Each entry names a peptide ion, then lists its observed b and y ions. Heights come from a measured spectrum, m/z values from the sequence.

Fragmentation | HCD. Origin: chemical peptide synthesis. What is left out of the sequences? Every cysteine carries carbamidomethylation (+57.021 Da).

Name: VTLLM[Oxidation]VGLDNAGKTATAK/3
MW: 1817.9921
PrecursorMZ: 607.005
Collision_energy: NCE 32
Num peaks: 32
147.113 200 y1
201.123 480 b2
218.150 110 y2
314.207 110 b3
319.198 80 y3
338.703 30 y7++
390.235 70 y4
427.292 60 b4
431.243 80 y9++
488.757 130 y10++
491.282 140 y5
545.299 100 y11++
573.809 729 y12++
619.377 30 y6
623.344 719 y13++
664.866 290 b13++
673.395 10 b6
676.399 230 y7
696.861 999 y14++
715.390 20 b14++
747.436 120 y8
753.403 699 y15++
801.432 40 b16++
809.945 310 y16++
860.469 180 y17++
861.479 270 y9
958.528 20 b9
976.506 260 y10
1089.590 70 y11
1146.611 310 y12
1245.680 160 y13
1392.715 10 y14

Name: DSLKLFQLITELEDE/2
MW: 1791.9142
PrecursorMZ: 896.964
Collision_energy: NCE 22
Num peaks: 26
148.060 100 y1
263.087 490 y2
316.150 80 b3
392.130 340 y3
444.245 90 b4
505.214 450 y4
529.816 170 b9++
557.329 150 b5
580.340 120 b10++
634.257 220 y5
644.861 240 b11++
701.403 200 b12++
704.398 310 b6
735.304 799 y6
765.924 170 b13++
823.438 170 b14++
832.456 310 b7
848.388 230 y7
945.540 460 b8
961.472 160 y8
1058.625 999 b9
1089.531 110 y9
1159.672 300 b10
1288.715 450 b11
1401.799 240 b12
1530.841 150 b13

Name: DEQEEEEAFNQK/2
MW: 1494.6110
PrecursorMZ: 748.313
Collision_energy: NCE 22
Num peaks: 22
147.113 180 y1
245.077 450 b2
275.171 230 y2
373.135 559 b3
389.214 999 y3
502.178 500 b4
536.283 639 y4
607.320 619 y5
626.278 909 y10++
631.221 340 b5
690.799 30 y11++
736.362 490 y6
760.263 210 b6
865.405 539 y7
889.306 180 b7
960.343 250 b8
994.448 539 y8
1107.411 210 b9
1123.490 480 y9
1221.454 30 b10
1251.549 80 y10
1349.513 50 b11

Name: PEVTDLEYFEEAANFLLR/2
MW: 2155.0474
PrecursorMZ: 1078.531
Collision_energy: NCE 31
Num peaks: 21
175.119 270 y1
227.103 999 b2
288.203 90 y2
326.171 559 b3
401.287 70 y3
427.219 180 b4
542.246 380 b5
548.355 80 y4
655.330 120 b6
662.398 110 y5
733.436 170 y6
784.372 130 b7
804.473 280 y7
933.515 230 y8
1062.558 360 y9
1209.626 440 y10
1372.690 549 y11
1501.732 310 y12
1614.816 190 y13
1729.843 110 y14
1830.891 160 y15

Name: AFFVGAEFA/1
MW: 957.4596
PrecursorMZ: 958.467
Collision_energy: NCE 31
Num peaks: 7
219.113 589 b2
237.123 240 y2
366.181 999 b3
465.250 70 b4
522.271 100 b5
593.308 160 b6
722.351 90 b7

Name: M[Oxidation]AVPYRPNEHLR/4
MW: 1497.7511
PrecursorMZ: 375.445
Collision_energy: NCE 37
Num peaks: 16
175.119 849 y1
213.135 140 y3++
219.080 30 b2
288.203 480 y2
307.839 20 y7+++
318.148 30 b3
362.193 40 y8+++
383.204 120 y6++
394.544 140 y9+++
425.262 300 y3
461.254 120 y7++
542.786 999 y8++
554.305 80 y4
591.312 410 y9++
668.347 90 y5
765.400 420 y6

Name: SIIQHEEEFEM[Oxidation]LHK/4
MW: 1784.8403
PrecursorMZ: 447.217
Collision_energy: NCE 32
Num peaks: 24
147.113 939 y1
201.123 989 b2
272.649 140 y4++
284.172 999 y2
314.207 30 b3
337.171 50 y5++
397.256 400 y3
410.705 340 y6++
448.868 220 y10+++
475.226 40 y7++
491.554 30 y11+++
529.249 220 y12+++
539.747 40 y8++
544.291 629 y4
566.943 30 y13+++
579.325 30 b5
604.269 110 y9++
672.798 819 y10++
736.827 80 y11++
820.402 330 y6
949.445 160 y7
966.453 40 b8
1078.487 140 y8
1207.530 150 y9

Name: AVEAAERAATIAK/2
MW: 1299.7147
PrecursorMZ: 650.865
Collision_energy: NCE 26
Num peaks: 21
147.113 679 y1
171.113 280 b2
218.150 849 y2
300.155 519 b3
331.234 210 y3
371.193 70 b4
432.282 120 y4
435.227 60 b9++
485.751 260 b10++
501.291 509 y10++
542.293 120 b11++
565.812 500 y11++
615.346 90 y12++
730.457 130 y7
869.448 290 b9
930.537 170 y9
970.495 609 b10
1001.574 210 y10
1083.579 999 b11
1130.616 270 y11
1154.616 959 b12

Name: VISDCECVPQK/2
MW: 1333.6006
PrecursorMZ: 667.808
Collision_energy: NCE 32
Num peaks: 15
147.113 40 y1
213.160 260 b2
275.171 40 y2
300.192 40 b3
372.224 999 y3
415.219 10 b4
460.702 50 y7++
471.293 80 y4
631.323 100 y5
760.366 80 y6
864.323 20 b7
920.396 130 y7
1035.423 110 y8
1122.455 629 y9
1235.539 20 y10

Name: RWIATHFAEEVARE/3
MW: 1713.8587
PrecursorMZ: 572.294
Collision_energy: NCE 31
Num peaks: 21
148.060 150 y1
304.162 50 y2
375.199 100 y3
383.211 999 b6++
456.272 20 b3
456.746 450 b7++
474.267 180 y4
475.733 30 y8++
492.264 300 b8++
527.309 90 b4
544.262 150 y9++
556.785 170 b9++
603.310 240 y5
621.307 160 b10++
628.357 569 b5
670.841 60 b11++
706.359 20 b12++
732.352 539 y6
765.415 410 b6
803.389 909 y7
950.458 480 y8